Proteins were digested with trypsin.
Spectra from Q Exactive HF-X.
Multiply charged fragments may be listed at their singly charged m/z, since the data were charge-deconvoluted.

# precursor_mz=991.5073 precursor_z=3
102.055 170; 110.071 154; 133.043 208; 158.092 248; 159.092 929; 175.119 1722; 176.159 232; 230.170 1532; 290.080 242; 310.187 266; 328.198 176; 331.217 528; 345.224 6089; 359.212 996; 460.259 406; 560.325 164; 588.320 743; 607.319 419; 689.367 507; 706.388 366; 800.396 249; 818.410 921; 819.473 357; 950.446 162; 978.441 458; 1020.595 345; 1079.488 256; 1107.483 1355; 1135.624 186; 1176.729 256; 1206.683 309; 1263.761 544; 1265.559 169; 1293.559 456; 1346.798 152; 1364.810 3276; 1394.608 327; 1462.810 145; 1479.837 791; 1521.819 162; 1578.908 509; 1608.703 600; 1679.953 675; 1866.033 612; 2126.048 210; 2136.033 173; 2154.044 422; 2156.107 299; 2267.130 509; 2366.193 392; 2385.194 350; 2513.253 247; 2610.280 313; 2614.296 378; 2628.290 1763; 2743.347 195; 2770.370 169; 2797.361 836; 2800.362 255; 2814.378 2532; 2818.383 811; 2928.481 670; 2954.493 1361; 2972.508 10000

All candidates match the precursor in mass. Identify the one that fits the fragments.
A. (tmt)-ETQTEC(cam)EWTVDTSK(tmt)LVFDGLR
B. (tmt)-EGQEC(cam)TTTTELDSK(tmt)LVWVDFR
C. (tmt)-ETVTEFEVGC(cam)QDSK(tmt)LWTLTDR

(tmt)-ETQTEC(cam)EWTVDTSK(tmt)LVFDGLR, listed as A. b and y ions matched to peaks: 29 for A, 3 for B and 5 for C.

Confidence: 99%
Peak labels:
102.055	immonium E
133.043	immonium C(cam)
158.092	y_1-NH3
159.092	immonium W
175.119	y_1
230.170	tag ion
290.080	EC(cam) internal
328.198	y_3-NH3
331.217	a_1
345.224	y_3
359.212	b_1
460.259	b_2
560.325	a_3
588.320	b_3
607.319	y_5
689.367	b_4
706.388	y_6
800.396	b_5-H2O
818.410	b_5
819.473	y_7
950.446	a_6
978.441	b_6
1079.488	a_7
1107.483	b_7
1176.729	y_8
1263.761	y_9
1265.559	a_8
1293.559	b_8
1346.798	y_10-H2O
1364.810	y_10
1394.608	b_9
1462.810	y_11-NH3
1479.837	y_11
1578.908	y_12
1608.703	b_11
1679.953	y_13
1866.033	y_14
2126.048	a_14
2136.033	b_14-H2O
2154.044	b_14
2267.130	b_15
2366.193	b_16
2385.194	y_18
2513.253	b_17
2610.280	b_18-H2O
2614.296	y_20
2628.290	b_18
2972.508	precursor